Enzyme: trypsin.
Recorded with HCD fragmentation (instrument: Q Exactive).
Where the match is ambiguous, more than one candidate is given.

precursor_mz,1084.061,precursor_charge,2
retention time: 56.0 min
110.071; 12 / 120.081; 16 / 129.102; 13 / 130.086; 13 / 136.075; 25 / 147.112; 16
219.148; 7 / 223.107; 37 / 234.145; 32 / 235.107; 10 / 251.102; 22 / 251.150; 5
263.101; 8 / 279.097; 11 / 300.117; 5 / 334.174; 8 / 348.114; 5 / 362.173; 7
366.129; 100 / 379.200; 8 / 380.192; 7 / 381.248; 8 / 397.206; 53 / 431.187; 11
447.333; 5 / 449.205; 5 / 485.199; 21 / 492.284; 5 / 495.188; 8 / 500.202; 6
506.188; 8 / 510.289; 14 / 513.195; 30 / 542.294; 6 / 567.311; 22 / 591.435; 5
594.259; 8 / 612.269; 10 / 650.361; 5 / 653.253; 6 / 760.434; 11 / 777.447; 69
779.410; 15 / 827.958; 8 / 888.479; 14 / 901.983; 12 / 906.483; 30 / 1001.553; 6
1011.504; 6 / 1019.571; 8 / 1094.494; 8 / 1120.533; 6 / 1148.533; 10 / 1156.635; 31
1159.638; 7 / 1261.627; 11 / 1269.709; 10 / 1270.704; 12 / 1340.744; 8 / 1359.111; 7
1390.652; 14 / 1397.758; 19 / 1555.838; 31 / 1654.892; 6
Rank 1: SYDFVSAGAIHIEPIGIYSK [0.99]
Explained intensity: 85%
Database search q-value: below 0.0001
Precursor neutral mass: 2166.107 Da
Residues the ladder does not order: S1-Y2, S6-A7, P14-I15
Fragment ions:
* 147.112 = y1
* 234.145 = y2
* 397.206 = y3
* 510.289 = y4
* 567.311 = y5
* 777.447 = y7
* 906.483 = y8
* 1019.571 = y9
* 1156.635 = y10
* 1269.709 = y11
* 1340.744 = y12
* 1397.758 = y13
* 1555.838 = y15
* 1654.892 = y16
* 827.958 = y16++
* 251.102 = b2
* 366.129 = b3
* 513.195 = b4
* 612.269 = b5
* 1148.533 = b11
* 1261.627 = b12
* 1390.652 = b13
* 129.102 = y1-H2O
* 130.086 = y1-NH3
* 379.200 = y3-H2O
* 492.284 = y4-H2O
* 888.479 = y8-H2O
* 1001.553 = y9-H2O
* 348.114 = b3-H2O
* 495.188 = b4-H2O
* 594.259 = b5-H2O
* 223.107 = a2
* 485.199 = a4
* 1120.533 = a11
* 235.107 = int(DF-CO)
* 251.150 = int(IH)
* 263.101 = int(DF)
* 279.097 = int(YD)
* 334.174 = int(FVS)
* 380.192 = int(HIE)
* 381.248 = int(PIGI)
* 110.071 = Imm-H
* 120.081 = Imm-F
* 136.075 = Imm-Y
* 1270.704 = y11 iso1